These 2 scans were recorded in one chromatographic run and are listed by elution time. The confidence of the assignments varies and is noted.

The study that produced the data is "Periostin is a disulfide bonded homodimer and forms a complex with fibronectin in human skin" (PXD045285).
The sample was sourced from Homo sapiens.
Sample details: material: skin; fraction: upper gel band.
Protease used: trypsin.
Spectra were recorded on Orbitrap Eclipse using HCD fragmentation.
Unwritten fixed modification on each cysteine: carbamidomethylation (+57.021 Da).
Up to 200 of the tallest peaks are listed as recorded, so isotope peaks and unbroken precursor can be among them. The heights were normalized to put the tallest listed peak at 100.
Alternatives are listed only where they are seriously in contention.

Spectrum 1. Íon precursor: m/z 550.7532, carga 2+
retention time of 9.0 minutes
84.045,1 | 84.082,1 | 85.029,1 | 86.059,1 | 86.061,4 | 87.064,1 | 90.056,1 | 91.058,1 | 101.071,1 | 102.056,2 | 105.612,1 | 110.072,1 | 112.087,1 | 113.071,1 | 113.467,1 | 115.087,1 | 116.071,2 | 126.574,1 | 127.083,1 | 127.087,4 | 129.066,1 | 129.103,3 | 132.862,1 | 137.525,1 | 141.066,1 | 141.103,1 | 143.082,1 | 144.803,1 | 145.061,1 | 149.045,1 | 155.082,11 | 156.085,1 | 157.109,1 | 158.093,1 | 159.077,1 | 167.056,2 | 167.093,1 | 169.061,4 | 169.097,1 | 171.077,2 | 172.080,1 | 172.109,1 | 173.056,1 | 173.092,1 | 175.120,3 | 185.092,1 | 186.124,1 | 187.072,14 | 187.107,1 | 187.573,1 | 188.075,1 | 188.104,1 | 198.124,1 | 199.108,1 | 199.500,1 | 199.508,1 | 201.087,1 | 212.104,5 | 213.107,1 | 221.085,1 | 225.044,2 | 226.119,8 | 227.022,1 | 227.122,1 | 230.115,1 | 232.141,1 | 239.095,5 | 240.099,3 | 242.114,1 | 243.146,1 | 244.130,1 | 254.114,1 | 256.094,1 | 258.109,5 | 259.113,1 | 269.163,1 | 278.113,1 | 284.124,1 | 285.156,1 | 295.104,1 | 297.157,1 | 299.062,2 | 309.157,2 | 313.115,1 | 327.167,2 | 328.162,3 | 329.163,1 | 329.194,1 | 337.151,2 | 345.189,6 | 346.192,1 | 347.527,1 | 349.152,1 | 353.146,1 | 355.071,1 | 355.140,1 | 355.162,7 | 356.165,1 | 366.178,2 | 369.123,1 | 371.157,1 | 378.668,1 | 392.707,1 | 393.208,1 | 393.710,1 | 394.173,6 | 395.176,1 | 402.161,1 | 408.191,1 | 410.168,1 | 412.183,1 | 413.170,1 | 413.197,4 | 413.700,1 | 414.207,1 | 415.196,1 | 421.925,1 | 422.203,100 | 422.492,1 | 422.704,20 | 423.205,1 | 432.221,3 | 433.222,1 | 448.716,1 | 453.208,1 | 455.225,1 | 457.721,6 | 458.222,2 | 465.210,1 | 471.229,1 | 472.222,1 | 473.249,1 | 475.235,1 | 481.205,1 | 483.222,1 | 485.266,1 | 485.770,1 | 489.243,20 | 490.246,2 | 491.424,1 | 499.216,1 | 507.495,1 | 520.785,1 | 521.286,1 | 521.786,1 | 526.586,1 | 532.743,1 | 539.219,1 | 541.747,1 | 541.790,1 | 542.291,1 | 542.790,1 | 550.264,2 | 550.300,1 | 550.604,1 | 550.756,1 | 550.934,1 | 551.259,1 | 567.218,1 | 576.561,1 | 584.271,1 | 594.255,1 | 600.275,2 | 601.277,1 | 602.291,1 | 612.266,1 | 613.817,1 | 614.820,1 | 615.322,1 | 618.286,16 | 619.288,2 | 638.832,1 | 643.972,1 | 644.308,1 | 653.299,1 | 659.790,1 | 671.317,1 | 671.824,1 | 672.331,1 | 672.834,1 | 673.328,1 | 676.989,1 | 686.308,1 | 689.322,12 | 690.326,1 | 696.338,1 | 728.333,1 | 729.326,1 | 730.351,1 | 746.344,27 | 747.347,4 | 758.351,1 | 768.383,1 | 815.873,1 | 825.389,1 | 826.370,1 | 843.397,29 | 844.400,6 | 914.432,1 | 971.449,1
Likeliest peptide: EGAPGAEGSP(+15.99)GR
Conf.: 75%
Fragment matches: 84.045 is immonium E-H2O; 101.071 is internal GA-CO; 102.056 is a1; 112.087 is immonium R-NH3; 127.087 is internal PG-CO; 129.066 is internal GA; 141.103 is internal AP-CO; 143.082 is internal P(+15.99)G-CO; 145.061 is internal GS; 155.082 is internal PG; 156.085 is internal PG M+1; 157.109 is y1-H2O; 158.093 is y1-NH3; 159.077 is a2; 169.061 is b2-H2O; 169.097 is internal AP; 171.077 is internal P(+15.99)G; 172.080 is internal P(+15.99)G M+1; 173.092 is internal AE-CO; 175.120 is y1; 187.072 is b2; 188.075 is b2 M+1; 201.087 is internal AE; 226.119 is internal GAP; 227.122 is internal GAP M+1; 230.115 is a3; 232.141 is y2; 258.109 is b3; 259.113 is b3 M+1; 297.157 is internal APGA; 327.167 is a4; 328.162 is y3-NH3; 329.163 is y3-NH3 M+1; 337.151 is b4-H2O; 345.189 is y3; 346.192 is y3 M+1; 355.162 is b4; 356.165 is b4 M+1; 394.173 is b5-H2O; 395.176 is b5-H2O M+1; 412.183 is b5; 413.197 is y9-H2O^2+; 413.700 is y9-H2O^2+ M+1; 414.207 is y4-H2O; 415.196 is y4-NH3; 422.203 is y9^2+; 422.704 is y9^2+ M+1; 423.205 is y9^2+ M+2; 432.221 is y4; 433.222 is y4 M+1; 448.716 is y10-H2O^2+; 455.225 is a6; 457.721 is y10^2+; 458.222 is y10^2+ M+1; 465.210 is b6-H2O; 471.229 is y5-H2O; 483.222 is b6; 489.243 is y5; 490.246 is y5 M+1; 499.216 is internal PGAEGS; 541.747 is precursor-H2O^2+; 550.756 is precursor^2+; 551.259 is precursor^2+ M+1; 584.271 is a7; 594.255 is b7-H2O; 600.275 is y6-H2O; 601.277 is y6-H2O M+1; 612.266 is b7; 618.286 is y6; 619.288 is y6 M+1; 671.317 is y7-H2O; 689.322 is y7; 690.326 is y7 M+1; 728.333 is y8-H2O; 746.344 is y8; 747.347 is y8 M+1; 825.389 is y9-H2O; 826.370 is y9-NH3; 843.397 is y9; 844.400 is y9 M+1; 914.432 is y10; 971.449 is y11

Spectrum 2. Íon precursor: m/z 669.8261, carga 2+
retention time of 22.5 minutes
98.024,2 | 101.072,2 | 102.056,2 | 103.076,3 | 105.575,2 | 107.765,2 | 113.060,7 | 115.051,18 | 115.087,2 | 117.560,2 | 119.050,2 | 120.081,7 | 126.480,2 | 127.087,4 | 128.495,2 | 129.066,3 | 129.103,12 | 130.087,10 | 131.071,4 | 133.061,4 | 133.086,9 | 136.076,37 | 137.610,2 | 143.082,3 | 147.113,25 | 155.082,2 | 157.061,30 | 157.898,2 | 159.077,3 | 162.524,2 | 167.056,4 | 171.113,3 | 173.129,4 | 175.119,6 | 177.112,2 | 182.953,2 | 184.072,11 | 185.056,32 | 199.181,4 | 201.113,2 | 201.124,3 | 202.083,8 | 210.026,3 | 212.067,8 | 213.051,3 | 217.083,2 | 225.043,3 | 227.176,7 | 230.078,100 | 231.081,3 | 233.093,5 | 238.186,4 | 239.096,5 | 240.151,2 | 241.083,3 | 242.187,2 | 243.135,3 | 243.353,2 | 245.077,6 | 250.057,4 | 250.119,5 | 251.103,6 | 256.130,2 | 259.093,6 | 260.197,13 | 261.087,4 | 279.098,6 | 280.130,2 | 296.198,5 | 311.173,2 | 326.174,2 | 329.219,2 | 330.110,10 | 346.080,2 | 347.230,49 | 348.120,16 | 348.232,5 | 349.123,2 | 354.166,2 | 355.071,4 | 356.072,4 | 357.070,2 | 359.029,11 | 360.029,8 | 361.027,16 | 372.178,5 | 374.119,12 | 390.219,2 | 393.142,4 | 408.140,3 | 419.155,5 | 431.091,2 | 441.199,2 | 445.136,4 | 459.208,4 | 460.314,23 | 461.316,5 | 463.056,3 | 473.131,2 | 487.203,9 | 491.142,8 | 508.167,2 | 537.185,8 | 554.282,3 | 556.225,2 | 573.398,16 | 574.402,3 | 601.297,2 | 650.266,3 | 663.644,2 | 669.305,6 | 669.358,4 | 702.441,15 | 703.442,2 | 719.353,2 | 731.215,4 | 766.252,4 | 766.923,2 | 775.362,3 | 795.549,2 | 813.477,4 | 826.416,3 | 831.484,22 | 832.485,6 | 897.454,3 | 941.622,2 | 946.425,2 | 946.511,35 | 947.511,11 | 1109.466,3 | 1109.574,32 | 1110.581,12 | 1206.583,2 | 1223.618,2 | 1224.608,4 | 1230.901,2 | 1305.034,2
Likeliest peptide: NN(+0.98)YDEEIISLK
Conf.: 55%
Lower-ranked matches: N(+0.98)NYDEEIISLK, probability 40%
Fragment matches (first sequence): 102.056 is immonium E; 129.103 is y1-H2O; 130.087 is y1-NH3; 136.076 is immonium Y; 147.113 is y1; 173.129 is internal IS-CO; 199.181 is internal II-CO; 201.124 is internal IS; 202.083 is a2; 212.067 is b2-H2O; 213.051 is b2-NH3; 217.083 is internal DE-CO; 227.176 is internal II; 230.078 is b2; 231.081 is b2 M+1; 241.083 is internal EE-H2O; 242.187 is y2-H2O; 243.135 is internal EI; 245.077 is internal DE; 251.103 is internal N(+0.98)Y-CO; 259.093 is internal EE; 260.197 is y2; 279.098 is internal N(+0.98)Y; 329.219 is y3-H2O; 347.230 is y3; 348.232 is y3 M+1; 354.166 is internal EEI-H2O; 372.178 is internal EEI; 374.119 is internal DEE; 393.142 is b3; 408.140 is internal YDE; 460.314 is y4; 461.316 is y4 M+1; 487.203 is internal DEEI; 491.142 is b4-NH3; 508.167 is b4; 537.185 is internal YDEE; 573.398 is y5; 574.402 is y5 M+1; 702.441 is y6; 703.442 is y6 M+1; 766.252 is b6; 813.477 is y7-H2O; 831.484 is y7; 832.485 is y7 M+1; 946.511 is y8; 947.511 is y8 M+1; 1109.574 is y9; 1110.581 is y9 M+1; 1206.583 is y10-H2O; 1224.608 is y10